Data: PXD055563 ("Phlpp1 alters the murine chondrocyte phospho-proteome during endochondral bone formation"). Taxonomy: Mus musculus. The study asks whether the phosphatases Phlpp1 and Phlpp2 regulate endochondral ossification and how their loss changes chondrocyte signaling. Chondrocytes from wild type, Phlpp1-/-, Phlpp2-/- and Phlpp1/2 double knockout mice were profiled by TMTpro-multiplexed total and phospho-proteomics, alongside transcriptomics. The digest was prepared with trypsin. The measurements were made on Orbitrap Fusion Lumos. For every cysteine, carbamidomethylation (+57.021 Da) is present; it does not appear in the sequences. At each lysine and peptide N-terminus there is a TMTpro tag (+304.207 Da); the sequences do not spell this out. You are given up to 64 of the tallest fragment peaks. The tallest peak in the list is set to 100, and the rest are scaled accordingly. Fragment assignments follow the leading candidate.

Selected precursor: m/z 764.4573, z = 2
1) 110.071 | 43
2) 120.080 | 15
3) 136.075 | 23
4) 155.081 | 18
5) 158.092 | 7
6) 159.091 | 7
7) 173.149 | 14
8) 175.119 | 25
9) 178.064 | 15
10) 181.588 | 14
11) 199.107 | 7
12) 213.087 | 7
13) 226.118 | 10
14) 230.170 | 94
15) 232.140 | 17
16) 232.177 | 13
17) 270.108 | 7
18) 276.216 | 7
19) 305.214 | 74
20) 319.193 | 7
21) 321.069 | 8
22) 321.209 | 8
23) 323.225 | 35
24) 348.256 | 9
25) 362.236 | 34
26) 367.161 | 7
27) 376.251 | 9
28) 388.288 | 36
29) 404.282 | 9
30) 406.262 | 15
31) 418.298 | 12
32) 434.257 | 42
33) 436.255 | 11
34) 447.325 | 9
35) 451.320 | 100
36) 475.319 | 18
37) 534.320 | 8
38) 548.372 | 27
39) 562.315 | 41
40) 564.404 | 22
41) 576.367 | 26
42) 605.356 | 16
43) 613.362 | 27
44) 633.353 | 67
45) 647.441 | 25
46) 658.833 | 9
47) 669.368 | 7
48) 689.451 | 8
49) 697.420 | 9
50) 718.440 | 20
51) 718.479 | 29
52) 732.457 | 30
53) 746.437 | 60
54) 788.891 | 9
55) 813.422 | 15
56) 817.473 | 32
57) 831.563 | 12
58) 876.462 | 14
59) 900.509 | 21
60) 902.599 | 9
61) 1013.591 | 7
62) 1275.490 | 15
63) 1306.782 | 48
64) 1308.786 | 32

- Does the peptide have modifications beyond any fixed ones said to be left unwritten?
  Yes. Modification(s): oxidation on M6.

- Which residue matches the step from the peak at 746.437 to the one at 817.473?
  A residue mass of 71.037, that of alanine (A), matches the observed gap of 71.036.

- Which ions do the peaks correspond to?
  - y1 +K, 451.320
- y2 +L, 564.404
- b1 +E, 434.257
- b2 +Q, 562.315
- b3 +A, 633.353
- b4 +I, 746.437
- b5 +A, 817.473
- y3-CH4SO, 647.441
- y4-CH4SO, 718.479
- y5-CH4SO, 831.563
- y6-CH4SO, 902.599
- b6-CH4SO, 900.509
- b7-CH4SO, 1013.591
- a1, 406.262
- a2, 534.320
- a3, 605.356
- a4, 718.440
- parent-CH4SO++, 732.457
- intact tag, 305.214

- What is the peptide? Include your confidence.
  #1 EQAIAM[Oxidation]LK, 0.99